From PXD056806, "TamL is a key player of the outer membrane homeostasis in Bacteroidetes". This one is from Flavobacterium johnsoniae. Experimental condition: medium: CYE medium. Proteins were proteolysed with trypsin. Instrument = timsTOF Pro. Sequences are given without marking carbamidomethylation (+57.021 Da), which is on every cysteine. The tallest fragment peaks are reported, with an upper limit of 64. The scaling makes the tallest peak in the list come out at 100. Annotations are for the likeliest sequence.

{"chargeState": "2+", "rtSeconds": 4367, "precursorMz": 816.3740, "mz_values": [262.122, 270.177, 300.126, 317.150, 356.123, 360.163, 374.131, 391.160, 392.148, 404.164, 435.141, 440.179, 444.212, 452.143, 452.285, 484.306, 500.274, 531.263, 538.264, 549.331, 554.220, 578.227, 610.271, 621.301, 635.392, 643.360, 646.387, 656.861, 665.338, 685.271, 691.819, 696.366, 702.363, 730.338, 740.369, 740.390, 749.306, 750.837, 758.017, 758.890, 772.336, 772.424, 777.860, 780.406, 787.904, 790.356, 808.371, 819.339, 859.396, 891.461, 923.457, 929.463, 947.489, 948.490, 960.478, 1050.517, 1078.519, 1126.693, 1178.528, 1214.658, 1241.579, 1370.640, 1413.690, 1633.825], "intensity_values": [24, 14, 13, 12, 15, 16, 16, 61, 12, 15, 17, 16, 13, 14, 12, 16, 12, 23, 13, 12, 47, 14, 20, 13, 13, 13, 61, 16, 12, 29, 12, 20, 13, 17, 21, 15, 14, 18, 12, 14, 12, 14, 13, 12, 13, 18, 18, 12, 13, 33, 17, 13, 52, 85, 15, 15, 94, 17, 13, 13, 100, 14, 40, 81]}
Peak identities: b2 = 262.12, b3-NH3 = 374.13, b3 = 391.16, internal FEY = 440.18, y5 = 549.33, b4 = 554.22, y11++ = 621.30, y6 = 646.39, b5 = 685.27, y13-NH3++ = 750.84, y9-H2O = 929.46, y9 = 947.49, y10 = 1078.52, y11 = 1241.58, y12 = 1370.64
Matches:
  NFEYMGEDPFLAAK: 90%
Modified residues: none | Elemental formula: C75H106N16O23S | Error: -0.2 ppm | Matched intensity: 39% | Bonds covered: 6 of 13 | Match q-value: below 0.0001 | Protein match: Beta-glucosidase (SAMN05444388_104196, A0A1M5MJ83)